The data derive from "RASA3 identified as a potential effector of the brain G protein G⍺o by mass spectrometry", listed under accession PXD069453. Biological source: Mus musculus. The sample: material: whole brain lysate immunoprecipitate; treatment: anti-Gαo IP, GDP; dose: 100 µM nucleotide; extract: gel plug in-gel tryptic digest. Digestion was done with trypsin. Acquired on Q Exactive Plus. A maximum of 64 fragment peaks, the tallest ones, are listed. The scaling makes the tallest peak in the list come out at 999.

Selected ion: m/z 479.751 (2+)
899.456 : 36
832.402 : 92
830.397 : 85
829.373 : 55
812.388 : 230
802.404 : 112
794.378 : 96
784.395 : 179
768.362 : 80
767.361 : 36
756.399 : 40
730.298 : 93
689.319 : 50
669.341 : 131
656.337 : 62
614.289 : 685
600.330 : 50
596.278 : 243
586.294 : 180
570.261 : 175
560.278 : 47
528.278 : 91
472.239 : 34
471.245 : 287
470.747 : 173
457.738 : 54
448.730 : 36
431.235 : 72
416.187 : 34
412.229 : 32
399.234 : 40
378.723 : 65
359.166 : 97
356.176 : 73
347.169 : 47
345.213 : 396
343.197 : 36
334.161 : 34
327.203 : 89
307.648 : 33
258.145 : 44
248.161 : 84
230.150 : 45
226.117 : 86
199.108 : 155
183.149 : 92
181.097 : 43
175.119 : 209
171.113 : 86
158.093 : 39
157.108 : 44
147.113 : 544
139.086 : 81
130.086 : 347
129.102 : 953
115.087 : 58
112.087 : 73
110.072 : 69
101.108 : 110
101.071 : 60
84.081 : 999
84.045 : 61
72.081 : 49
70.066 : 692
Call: SDRGPTPTK
Certainty: 0.99
Formula: C39H67N13O15; Calculated mass: 957.4880 Da; Backbone bonds with an ion: 6 of 8; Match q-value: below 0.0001; Species: Mus musculus
Annotated peaks:
immonium K-NH3: 84.08
y(1)-H2O: 129.10
immonium P: 70.07
b(6): 614.29
y(1): 147.11
y(3): 345.21
y(1)-NH3: 130.09
b(6)-H2O: 596.28
b(8): 812.39
a(6): 586.29
a(8): 784.40
prec-H2O^2+: 470.75
int(PT): 199.11
immonium K: 101.11
b(3): 359.17
b(8)-H2O: 794.38
y(3)-H2O: 327.20
int(PT-CO): 171.11
y(2): 248.16
immonium R-NH3: 112.09
b(7)^2+: 356.18
y(7)^2+: 378.72
y(6): 600.33
b(7)-H2O^2+: 347.17
y(2)-H2O: 230.15
int(PT-H2O): 181.10
b(4): 416.19
b(6)^2+: 307.65
int(RGPT): 412.23